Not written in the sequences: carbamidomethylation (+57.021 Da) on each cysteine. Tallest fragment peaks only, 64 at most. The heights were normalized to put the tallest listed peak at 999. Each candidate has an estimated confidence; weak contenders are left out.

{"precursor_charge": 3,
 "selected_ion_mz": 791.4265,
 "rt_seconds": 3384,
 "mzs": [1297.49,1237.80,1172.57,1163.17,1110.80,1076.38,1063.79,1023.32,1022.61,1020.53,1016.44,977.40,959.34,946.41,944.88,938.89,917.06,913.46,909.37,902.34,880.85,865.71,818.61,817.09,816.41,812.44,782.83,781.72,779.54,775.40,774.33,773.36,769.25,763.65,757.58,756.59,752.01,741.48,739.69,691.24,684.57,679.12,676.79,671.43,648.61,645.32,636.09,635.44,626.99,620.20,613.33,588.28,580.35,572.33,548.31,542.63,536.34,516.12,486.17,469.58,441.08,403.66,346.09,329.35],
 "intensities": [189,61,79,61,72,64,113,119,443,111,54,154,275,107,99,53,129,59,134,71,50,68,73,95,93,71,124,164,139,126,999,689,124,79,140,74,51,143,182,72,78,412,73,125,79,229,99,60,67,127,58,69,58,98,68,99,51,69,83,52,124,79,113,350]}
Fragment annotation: 329.35 is y3 | 572.33 is y6 | 671.43 is y7 | 818.61 is y8 | 1172.57 is y11 | 635.44 is y12^2 | 679.12 is y13^2 | 816.41 is y15^2 | 880.85 is y17^2 | 613.33 is b6 | 741.48 is b8 | 944.88 is b18^2 | 1022.61 is b20^2 | 913.46 is y9-H2O | 1063.79 is y21-H2O^2 | 769.25 is b15-H2O^2
Suggested sequence: EVLLSAGAFQSPQLLM[Oxidation]VSGVGPR 0.50 / EVILSAGAFQSPQLLM[Oxidation]VSGVGPR 0.50
Leucine and isoleucine cannot be told apart here.
Neutral mass: 2371.258 Da

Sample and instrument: Source species: Verticillium longisporum. Recorded for this sample: strain: Vl43; material: culture supernatant (exoproteome); medium: simulated xylem medium; time: 4 days in test medium after 4 days pre-culture. Protease: trypsin. The fragmentation method was CID, and the measurements were made on LTQ Orbitrap Velos. Fragments were measured at unit resolution, so match them within 0.5 m/z.